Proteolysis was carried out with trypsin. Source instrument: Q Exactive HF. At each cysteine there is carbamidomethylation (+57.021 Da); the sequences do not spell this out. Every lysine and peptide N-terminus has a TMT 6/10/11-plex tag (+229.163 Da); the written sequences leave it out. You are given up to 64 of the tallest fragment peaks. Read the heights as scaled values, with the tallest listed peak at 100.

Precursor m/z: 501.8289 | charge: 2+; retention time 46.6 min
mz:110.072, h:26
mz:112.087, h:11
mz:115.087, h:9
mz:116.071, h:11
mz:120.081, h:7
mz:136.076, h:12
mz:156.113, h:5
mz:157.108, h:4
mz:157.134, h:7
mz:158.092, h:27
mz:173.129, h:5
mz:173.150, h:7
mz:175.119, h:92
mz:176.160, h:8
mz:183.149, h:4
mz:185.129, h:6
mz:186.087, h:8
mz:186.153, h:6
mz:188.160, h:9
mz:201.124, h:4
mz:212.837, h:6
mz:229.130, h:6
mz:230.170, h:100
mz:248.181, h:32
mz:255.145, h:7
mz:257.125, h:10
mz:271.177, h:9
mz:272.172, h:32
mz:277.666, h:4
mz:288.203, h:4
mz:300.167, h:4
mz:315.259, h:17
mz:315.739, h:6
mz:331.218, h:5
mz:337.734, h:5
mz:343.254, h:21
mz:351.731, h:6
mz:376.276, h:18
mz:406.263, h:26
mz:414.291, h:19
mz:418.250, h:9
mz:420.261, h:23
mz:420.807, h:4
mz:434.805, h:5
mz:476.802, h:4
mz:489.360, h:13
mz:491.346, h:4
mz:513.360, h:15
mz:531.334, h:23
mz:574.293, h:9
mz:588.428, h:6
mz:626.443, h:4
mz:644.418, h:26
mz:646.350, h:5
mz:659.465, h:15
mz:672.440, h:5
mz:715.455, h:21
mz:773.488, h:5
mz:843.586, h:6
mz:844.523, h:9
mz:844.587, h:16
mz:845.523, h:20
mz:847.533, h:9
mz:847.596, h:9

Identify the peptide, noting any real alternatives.
TSLLAIR, 99%

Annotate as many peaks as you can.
[(175.12, "y1 +R"), (288.20, "y2 +I"), (672.44, "y6"), (331.22, "b1 +T"), (418.25, "b2 +S"), (531.33, "b3 +L"), (644.42, "b4 +L"), (715.46, "b5 +A"), (157.11, "y1-H2O"), (158.09, "y1-NH3"), (271.18, "y2-NH3"), (112.09, "R-NH3 immonium"), (230.17, "intact tag")]

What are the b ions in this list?
b1, b2, b3, b4 and b5.

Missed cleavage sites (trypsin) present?
No, none.